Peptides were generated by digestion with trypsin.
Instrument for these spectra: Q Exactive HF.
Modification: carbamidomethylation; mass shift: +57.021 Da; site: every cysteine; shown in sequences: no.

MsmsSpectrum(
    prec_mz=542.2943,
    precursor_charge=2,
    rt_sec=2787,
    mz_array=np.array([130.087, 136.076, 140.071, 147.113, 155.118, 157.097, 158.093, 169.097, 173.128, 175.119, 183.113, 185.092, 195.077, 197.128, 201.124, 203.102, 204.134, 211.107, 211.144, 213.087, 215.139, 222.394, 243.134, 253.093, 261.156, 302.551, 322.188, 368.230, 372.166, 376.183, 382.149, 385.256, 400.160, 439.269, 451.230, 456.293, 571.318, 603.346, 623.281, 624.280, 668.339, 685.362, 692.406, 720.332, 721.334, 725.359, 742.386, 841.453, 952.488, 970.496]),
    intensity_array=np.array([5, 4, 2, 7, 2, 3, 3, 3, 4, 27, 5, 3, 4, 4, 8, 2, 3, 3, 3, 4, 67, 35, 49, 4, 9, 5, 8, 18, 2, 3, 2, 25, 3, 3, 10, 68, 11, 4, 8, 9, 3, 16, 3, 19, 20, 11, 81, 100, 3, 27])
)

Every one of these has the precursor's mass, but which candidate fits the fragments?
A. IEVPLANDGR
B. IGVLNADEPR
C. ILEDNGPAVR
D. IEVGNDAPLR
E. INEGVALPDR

D; IEVGNDAPLR. Matched b and y ion counts: 5 for A, 2 for B, 2 for C, 9 for D and 3 for E.

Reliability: confident, 99%
Matched peaks: VG internal = 157.097, y(1)-NH3 = 158.093, AP internal = 169.097, y(1) = 175.119, PL internal = 211.144, a(2) = 215.139, b(2) = 243.134, y(3)-NH3 = 368.230, y(3) = 385.256, y(4)-NH3 = 439.269, y(4) = 456.293, y(5) = 571.318, y(6)-NH3 = 668.339, y(6) = 685.362, y(7)-NH3 = 725.359, y(7) = 742.386, y(8) = 841.453, y(9)-H2O = 952.488, y(9) = 970.496